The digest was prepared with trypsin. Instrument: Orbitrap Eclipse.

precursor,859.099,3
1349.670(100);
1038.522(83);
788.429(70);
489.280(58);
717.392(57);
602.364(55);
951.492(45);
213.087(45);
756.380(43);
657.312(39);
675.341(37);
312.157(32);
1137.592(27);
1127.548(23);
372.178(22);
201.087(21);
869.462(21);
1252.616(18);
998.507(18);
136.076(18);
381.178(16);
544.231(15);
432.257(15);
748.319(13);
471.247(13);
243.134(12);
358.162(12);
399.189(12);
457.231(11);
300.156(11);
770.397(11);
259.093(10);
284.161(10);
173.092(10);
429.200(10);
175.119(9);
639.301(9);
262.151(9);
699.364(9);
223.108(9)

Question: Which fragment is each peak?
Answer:
136.076,imm Y
173.092,a2
175.119,y1
201.087,b2
213.087,internal PD
243.134,internal LE
259.093,internal EE
262.151,y2
300.156,b3
312.157,internal VPD
358.162,internal EVE
372.178,internal LEE
399.189,internal PDVS
429.200,b4
432.257,y4
457.231,internal VEDL
471.247,internal VLEE
489.280,y5
544.231,b5
602.364,y6
639.301,b6-H2O
657.312,b6
675.341,y13^2+
717.392,y7
756.380,b7
788.429,y8
869.462,b8
951.492,y9
998.507,b9
1038.522,y10
1127.548,b10
1137.592,y11
1252.616,y12
1349.670,y13

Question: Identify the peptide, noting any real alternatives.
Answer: AEVEDLVLEEVPDVSYADIGGLSR (0.99)